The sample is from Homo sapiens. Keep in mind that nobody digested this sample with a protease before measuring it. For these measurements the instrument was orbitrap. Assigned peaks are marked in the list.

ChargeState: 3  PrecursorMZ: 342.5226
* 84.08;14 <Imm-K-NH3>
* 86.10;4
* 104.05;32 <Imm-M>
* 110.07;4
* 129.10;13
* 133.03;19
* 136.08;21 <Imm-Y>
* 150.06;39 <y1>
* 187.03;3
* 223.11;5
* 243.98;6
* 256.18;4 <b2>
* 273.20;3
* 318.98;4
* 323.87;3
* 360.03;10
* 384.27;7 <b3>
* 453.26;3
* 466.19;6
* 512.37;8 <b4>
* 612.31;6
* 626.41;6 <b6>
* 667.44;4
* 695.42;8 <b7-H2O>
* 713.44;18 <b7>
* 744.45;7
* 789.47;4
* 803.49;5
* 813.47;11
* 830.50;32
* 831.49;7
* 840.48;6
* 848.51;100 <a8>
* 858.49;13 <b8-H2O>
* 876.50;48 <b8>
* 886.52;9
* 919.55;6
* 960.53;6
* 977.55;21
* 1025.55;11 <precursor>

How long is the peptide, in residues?
The peptide has 9 residues.

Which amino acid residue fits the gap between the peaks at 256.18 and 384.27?
Observed difference: 128.09. Matching residue: lysine (K). Residue mass: 128.09.

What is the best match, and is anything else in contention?
  RVKKGGSYM	firm

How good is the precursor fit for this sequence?
Compared with the calculated m/z (342.5235), the error amounts to -2.7 ppm.

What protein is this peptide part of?
Formylglycine-generating enzyme (SUMF1, Q8NBK3), residues 327 to 335.

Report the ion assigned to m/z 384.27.
m/z 384.27 is assigned as b3, that is, the first 3 residues (RVK), charge 1+.